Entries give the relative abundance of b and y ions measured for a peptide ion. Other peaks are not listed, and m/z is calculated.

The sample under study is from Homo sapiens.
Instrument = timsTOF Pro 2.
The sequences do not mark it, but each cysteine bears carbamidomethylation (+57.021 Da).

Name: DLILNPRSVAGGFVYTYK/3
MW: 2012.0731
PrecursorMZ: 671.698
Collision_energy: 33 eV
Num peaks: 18
229.118 90 b2
310.176 52 y2
342.202 58 b3
411.224 77 y3
455.261 63 b8(2+)
574.287 44 y4
673.356 44 y5
674.356 35 y12(2+)
722.883 46 y13(2+)
779.904 52 y14(2+)
820.424 100 y6
836.446 83 y15(2+)
852.459 36 b16(2+)
877.445 49 y7
892.988 69 y16(2+)
934.467 16 y8
1005.504 41 y9
1008.584 25 b9

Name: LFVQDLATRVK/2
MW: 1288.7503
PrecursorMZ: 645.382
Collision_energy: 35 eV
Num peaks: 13
261.160 47 b2
360.228 56 b3
402.282 35 y3
488.287 47 b4
503.330 48 y4
574.367 31 y5
603.314 57 b5
687.451 33 y6
802.478 68 y7
930.537 35 y8
1029.605 100 y9
1044.584 22 b9
1176.674 25 y10

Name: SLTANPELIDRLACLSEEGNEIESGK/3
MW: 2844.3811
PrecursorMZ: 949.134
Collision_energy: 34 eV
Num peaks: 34
291.166 64 y3
302.171 63 b3
373.208 84 b4
420.209 67 y4
487.251 81 b5
533.293 50 y5
646.304 92 y12(2+)
662.367 71 b12(2+)
697.886 100 b13(2+)
726.320 67 y13(2+)
776.378 34 y7
777.901 85 b14(2+)
826.430 96 b8
833.400 56 y8
834.443 81 b15(2+)
877.959 55 b16(2+)
939.515 47 b9
953.944 77 y17(2+)
962.443 38 y9
1007.002 61 b18(2+)
1010.486 66 y18(2+)
1035.512 43 b19(2+)
1091.485 16 y10
1092.534 87 b20(2+)
1131.550 42 y20(2+)
1157.055 39 b21(2+)
1178.517 62 y11
1180.076 70 y21(2+)
1213.597 55 b22(2+)
1237.097 48 y22(2+)
1272.616 40 y23(2+)
1278.118 59 b23(2+)
1321.634 60 b24(2+)
1323.140 69 y24(2+)

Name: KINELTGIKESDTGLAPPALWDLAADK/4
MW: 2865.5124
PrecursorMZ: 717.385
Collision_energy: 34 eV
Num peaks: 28
333.177 27 y3
404.214 25 y4
517.298 28 y5
550.293 37 y10(2+)
598.356 28 b5
598.819 100 y11(2+)
607.343 29 b11(2+)
632.325 19 y6
634.338 31 y12(2+)
664.856 31 b12(2+)
699.404 17 b6
743.891 36 b14(2+)
800.433 38 b15(2+)
818.404 34 y7
835.952 39 b16(2+)
869.509 79 b8
884.478 28 b17(2+)
931.488 24 y8
968.523 39 b19(2+)
997.604 27 b9
999.513 31 y19(2+)
1002.525 23 y9
1025.065 29 b20(2+)
1099.578 19 y10
1126.647 16 b10
1196.631 19 y11
1213.679 24 b11
1670.896 15 b16

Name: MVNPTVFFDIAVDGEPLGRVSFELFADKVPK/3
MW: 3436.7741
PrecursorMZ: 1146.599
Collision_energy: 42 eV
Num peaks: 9
345.159 71 b3
442.212 80 b4
471.329 40 y4
642.328 66 b6
789.396 56 b7
902.012 100 y16(2+)
1251.666 61 y23(2+)
1325.200 78 y24(2+)
1398.734 59 y25(2+)

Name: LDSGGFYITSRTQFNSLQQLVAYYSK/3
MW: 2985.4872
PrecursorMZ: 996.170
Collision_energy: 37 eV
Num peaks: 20
397.208 76 y3
430.193 67 b5
550.293 53 y9(2+)
560.271 66 y4
577.262 57 b6
631.309 40 y5
713.852 68 b13(2+)
740.325 96 b7
787.386 47 b14(2+)
844.936 58 y14(2+)
853.409 15 b8
887.923 42 b16(2+)
954.457 8 b9
971.520 45 y8
1008.495 81 b18(2+)
1099.578 61 y9
1205.624 74 y20(2+)
1299.694 58 y11
1336.179 100 y23(2+)
1426.696 41 b13

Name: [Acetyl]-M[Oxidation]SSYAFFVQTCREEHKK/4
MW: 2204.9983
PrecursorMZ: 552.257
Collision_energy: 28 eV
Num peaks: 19
275.208 21 y2
412.267 24 y3
413.730 24 y6(2+)
493.745 32 y7(2+)
541.309 16 y4
544.269 45 y8(2+)
598.218 23 b5
608.299 69 y9(2+)
657.833 100 y10(2+)
670.352 3 y5
731.367 77 y11(2+)
745.286 19 b6
804.901 35 y12(2+)
826.453 11 y6
840.420 32 y13(2+)
965.467 29 y15(2+)
986.484 21 y7
1087.531 16 y8
1380.560 3 b11

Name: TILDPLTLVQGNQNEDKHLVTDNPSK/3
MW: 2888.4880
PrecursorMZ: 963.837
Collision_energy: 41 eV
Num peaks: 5
443.250 100 b4
540.303 39 b5
962.461 91 y17(2+)
1224.130 69 y22(2+)
1338.185 98 y24(2+)

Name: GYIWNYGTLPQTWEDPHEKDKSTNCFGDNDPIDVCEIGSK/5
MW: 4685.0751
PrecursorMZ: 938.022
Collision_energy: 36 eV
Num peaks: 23
234.145 40 y2
334.176 39 b3
347.165 50 y6(2+)
404.250 43 y4
520.255 29 b4
533.293 30 y5
559.282 72 y10(2+)
616.795 34 y11(2+)
634.298 15 b5
673.816 44 y12(2+)
693.324 81 y6
792.392 26 y7
797.362 53 b6
854.383 22 b7
907.419 100 y8
913.390 55 y16(2+)
955.431 17 b8
1020.503 34 y9
1068.515 25 b9
1117.556 31 y10
1158.540 44 b19(2+)
1165.568 22 b10
1232.583 24 y11

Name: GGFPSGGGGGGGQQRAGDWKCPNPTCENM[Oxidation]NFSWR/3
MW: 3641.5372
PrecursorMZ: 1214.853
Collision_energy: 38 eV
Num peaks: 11
834.848 58 y13(2+)
843.872 37 b19(2+)
845.354 61 b12
970.420 65 y7
973.412 100 b13
978.911 66 y15(2+)
987.935 55 b21(2+)
1101.471 54 b14
1456.624 61 y24(2+)
1570.667 58 y28(2+)
1686.737 25 b19